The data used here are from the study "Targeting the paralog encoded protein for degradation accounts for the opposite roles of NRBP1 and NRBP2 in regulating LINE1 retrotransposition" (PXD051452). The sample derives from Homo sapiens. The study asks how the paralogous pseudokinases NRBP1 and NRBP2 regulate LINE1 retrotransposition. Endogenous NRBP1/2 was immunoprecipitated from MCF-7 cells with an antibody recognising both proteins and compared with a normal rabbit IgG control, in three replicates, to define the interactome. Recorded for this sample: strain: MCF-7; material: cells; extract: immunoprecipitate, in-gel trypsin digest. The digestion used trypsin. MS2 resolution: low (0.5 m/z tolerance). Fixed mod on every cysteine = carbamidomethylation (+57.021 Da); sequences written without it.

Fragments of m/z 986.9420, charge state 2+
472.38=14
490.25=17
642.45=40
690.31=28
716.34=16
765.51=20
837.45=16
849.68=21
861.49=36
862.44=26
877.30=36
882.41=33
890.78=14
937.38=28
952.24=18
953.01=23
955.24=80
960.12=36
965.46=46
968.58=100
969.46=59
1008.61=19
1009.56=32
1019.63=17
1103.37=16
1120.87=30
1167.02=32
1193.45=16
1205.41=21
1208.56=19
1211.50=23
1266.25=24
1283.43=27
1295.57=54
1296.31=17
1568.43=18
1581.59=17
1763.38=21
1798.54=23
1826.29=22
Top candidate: SSTEGSESSIM[+15.9949]GNSIDTVR
Estimated confidence: very strong
Close rivals: none
Cleavages seen: 8 of 18
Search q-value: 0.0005
Protein match: Centrosomal protein of 97 kDa (CEP97, Q8IW35)
Ion assignments:
* 1295.57 = y12
* 965.46 = b10
* 861.49 = y8
* 937.38 = a10
* 690.31 = y6
* 1283.43 = b13
* 1798.54 = b18 or y17
* 849.68 = y16 2+
* 765.51 = b8
* 1008.61 = y9
* 1208.56 = y11
* 1568.43 = y15
* 490.25 = y4
* 1581.59 = b16-NH3
* 1103.37 = y10-H2O